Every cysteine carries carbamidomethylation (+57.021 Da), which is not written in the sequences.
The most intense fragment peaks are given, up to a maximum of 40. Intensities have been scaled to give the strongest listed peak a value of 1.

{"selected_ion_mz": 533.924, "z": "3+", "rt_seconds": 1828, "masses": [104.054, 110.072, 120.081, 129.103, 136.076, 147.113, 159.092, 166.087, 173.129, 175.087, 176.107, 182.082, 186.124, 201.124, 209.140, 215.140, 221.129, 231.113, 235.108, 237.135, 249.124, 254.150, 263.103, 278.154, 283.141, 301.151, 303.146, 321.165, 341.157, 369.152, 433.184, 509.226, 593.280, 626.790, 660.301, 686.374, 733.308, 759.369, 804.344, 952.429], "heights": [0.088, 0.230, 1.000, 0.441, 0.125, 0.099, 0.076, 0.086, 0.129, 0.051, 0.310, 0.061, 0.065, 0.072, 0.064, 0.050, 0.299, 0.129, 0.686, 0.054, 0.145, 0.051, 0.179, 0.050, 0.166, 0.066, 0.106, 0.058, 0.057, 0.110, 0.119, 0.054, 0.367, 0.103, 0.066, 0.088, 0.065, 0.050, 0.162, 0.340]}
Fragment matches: 120.081: immonium F; 235.108: int(FD-CO); 129.103: y1-H2O; 593.280: y5; 952.429: y8; 221.129: a2; 263.103: int(FD); 249.124: b2; 173.129: int(TV-CO); 231.113: b2-H2O; 626.790: y11++; 147.113: y1; 104.054: immonium M; 201.124: int(TV); 301.151: int(N[Deamidated]GK); 186.124: int(GK); 278.154: y2
Putative peptide: FTVN[Deamidated]GKPFDPSMMK 85%; alternatively other 15%
Mods: deamidation on N4 | Elemental formula: C72H110N16O21S2 | Share of listed intensity explained: 65% | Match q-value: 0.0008 | Neutral mass: 1598.750 Da | Order taken from the database: F1-T2, N4-K6, P7-D9, P10-M12

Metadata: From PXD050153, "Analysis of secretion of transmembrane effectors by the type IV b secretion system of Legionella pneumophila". Taxonomy: Legionella pneumophila. Protease used: trypsin. For these measurements the instrument was Q Exactive and fragmentation was done by HCD.